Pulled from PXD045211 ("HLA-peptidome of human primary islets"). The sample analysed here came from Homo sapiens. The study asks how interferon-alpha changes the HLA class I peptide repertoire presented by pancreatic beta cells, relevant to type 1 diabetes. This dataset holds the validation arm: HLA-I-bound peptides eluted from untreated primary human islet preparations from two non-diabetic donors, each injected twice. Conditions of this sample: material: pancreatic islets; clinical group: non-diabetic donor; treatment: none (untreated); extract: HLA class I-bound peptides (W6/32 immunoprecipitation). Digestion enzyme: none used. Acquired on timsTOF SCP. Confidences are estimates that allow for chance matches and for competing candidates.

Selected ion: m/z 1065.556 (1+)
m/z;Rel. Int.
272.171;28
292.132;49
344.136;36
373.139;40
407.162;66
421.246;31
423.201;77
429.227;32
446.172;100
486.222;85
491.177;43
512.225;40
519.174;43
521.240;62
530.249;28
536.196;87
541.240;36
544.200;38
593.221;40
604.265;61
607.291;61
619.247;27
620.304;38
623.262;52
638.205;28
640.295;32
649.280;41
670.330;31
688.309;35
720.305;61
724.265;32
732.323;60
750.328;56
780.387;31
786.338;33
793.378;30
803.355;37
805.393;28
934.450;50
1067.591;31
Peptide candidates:
1. YQDELTALL, 0.99
Modified residues: none | Formula: C48H76N10O17 | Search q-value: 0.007 | From protein: LIM domain-containing protein ajuba (AJUBA, Q96IF1) | Protein's organism: Homo sapiens | Precursor neutral mass: 1064.549 Da
Peak annotations: 536.196 = b4, 486.222 = QDEL internal, 732.323 = b6-H2O, 750.328 = b6, 934.450 = b8, 292.132 = b2, 519.174 = b4-NH3, 649.280 = b5, 373.139 = QDE internal, 803.355 = b7-H2O